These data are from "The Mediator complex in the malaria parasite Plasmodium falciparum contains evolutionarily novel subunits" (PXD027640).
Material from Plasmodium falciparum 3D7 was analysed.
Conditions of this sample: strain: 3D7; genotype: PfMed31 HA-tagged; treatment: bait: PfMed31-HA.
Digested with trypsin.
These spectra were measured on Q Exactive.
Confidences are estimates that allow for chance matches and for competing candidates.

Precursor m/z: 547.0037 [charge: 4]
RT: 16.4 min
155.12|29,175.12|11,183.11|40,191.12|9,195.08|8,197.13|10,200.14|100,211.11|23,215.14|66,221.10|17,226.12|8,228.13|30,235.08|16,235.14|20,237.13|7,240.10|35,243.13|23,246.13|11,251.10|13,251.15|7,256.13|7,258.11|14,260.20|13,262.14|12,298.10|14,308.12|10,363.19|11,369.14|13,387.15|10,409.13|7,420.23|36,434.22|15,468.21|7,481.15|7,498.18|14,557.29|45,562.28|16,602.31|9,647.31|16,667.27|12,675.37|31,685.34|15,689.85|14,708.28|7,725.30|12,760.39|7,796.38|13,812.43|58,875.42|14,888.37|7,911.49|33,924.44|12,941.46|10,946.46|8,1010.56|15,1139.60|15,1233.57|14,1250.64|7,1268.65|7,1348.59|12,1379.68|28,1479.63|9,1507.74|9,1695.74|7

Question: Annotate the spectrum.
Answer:
260.20 → y2+ +IK
420.23 → y3+ +C[+57.0215]
557.29 → y4+ +H
685.34 → y5+ +Q
941.46 → y7+ +QQ
1233.57 → y9+ +YE
1348.59 → y10+ +D
1479.63 → y11+ +M
228.13 → b2+ +NL
796.38 → y6-NH3+
924.44 → y7-NH3+
211.11 → b2-NH3+
468.21 → b8-NH3++
200.14 → a2+
498.18 → internal NHMD

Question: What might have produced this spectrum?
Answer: NLNINHMDYEQQQHC[+57.0215]IK
Conf.: 99%
Probably mixed in: LEQEEVVHLQATDK (3+, m/z 546.95): b2+ 243.13, y2+ 262.14, y3+ 363.19, y4+ 434.22, y5+ 562.28, y6+ 675.37, y7+ 812.43, y8+ 911.49, y9+ 1010.56, y10+ 1139.60, y11+ 1268.65